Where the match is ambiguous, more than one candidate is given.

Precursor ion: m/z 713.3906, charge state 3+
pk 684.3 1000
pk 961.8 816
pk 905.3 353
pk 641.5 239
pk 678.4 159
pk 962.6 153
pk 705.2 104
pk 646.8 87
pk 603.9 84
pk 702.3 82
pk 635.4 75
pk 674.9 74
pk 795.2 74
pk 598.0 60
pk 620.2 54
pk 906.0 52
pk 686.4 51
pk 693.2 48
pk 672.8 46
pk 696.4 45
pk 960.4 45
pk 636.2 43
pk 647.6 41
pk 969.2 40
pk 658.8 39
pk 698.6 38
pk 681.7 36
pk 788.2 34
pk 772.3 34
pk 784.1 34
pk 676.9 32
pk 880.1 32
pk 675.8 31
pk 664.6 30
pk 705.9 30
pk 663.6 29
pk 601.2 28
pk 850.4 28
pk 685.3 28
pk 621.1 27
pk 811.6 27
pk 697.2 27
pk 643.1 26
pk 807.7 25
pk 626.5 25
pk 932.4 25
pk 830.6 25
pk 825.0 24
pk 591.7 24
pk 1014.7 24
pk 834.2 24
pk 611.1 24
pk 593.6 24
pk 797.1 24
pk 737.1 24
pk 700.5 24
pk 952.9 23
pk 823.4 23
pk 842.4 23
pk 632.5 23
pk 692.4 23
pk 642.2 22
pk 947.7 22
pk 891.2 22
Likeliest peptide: (-17.03)-QKNTLKDSQVLKPNTEIQA, very likely, 90%
Elemental formula: C92H156N26O32
Precursor mass error: +5.6 ppm
Intensity explained: 26%
Bond coverage: 2 of 18
Protein: Small ribosomal subunit protein uS2 (rpsB, Q4A8V7)
Organism: Mesomycoplasma hyopneumoniae
Stretches of unproven order: Q1-K6, D7-K12, P13-A19
Fragment annotation: b6-H2O at 678.4; b12++ at 684.3; b6 at 696.4; b6 isotope at 697.2; y7 at 772.3

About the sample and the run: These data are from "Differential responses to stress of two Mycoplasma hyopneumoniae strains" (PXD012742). Species listed for the study: Mesomycoplasma hyopneumoniae J and Mesomycoplasma hyopneumoniae 7448. Sample details: strain: 7448; treatment: control (no stress). The digest was prepared with trypsin. Measured on LTQ Orbitrap Elite (CID). Fragment masses are of low resolution, good to about 0.5 m/z.